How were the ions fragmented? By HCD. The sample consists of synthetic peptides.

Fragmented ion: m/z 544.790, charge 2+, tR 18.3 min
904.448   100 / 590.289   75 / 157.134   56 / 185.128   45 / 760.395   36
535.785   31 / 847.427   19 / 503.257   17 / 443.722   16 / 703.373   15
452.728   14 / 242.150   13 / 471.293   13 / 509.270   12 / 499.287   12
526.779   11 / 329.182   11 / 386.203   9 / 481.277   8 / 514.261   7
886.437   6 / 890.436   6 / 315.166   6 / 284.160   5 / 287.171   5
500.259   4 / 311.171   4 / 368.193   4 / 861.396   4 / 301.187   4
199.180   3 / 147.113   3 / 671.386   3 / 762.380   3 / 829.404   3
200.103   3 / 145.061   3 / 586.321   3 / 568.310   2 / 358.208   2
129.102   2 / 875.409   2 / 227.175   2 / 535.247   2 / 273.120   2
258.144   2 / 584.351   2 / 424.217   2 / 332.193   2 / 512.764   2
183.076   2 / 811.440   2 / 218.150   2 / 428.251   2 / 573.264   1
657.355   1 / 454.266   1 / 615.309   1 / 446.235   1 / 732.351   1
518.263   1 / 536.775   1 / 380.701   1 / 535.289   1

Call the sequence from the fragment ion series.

For the precursor at m/z 544.790 in charge state 2+, the neutral mass is 1087.565 Da.

The y ladder begins at 19.018 (water plus a proton) and is read from the C-terminus:
y1 147.113: +128.095 = K
y2 218.150: +71.037 = A
y3 332.193: +114.043 = N
y4 446.235: +114.042 = N
y5 503.257: +57.022 = G
y6 590.289: +87.032 = S
y7 703.373: +113.084 = L/I
y8 760.395: +57.022 = G
y9 847.427: +87.032 = S
y10 904.448: +57.021 = G
The last y ion falls 184.12 short of MH+, which corresponds to a gap that may be A + L/I (this step gives no order)

Stepping through the b ions from the N-terminus, beginning from a proton (1.007):
b2 185.128: +184.121 = a gap that may be A + L/I (this step gives no order)
b3 242.150: +57.022 = G
b4 329.182: +87.032 = S
b5 386.203: +57.021 = G
b6 499.287: +113.084 = L/I
b7 586.321: +87.034 = S

That gives (184.121 Da)GSGLSGNNAK; these steps do not settle the rest. L stands for leucine or isoleucine, which have the same mass.

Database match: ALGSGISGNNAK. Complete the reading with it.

184.121: AL, 184.121 by calculation
Calculated mass 1087.562 Da; observed 1087.565 Da.

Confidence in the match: high, 99%
Peak identities:
y10 904.448
y6 590.289
a2 157.134
b2 185.128
y8 760.395
precursor-H2O++ 535.785
y9 847.427
y5 503.257
y10-H2O++ 443.722
y7 703.373
y10++ 452.728
b3 242.150
a6 471.293
y11++ 509.270
b6 499.287
b4 329.182
b5 386.203
b6-H2O 481.277
y10-H2O 886.437
y3-NH3 315.166
y11-H2O++ 500.259
b4-H2O 311.171
b5-H2O 368.193
a4 301.187
y1 147.113
int(GS) 145.061
b7 586.321
b7-H2O 568.310
a5 358.208
y1-H2O 129.102
int(LGS) 258.144
y9++ 424.217
y3 332.193
y2 218.150
y6-NH3 573.264
y4 446.235
y8++ 380.701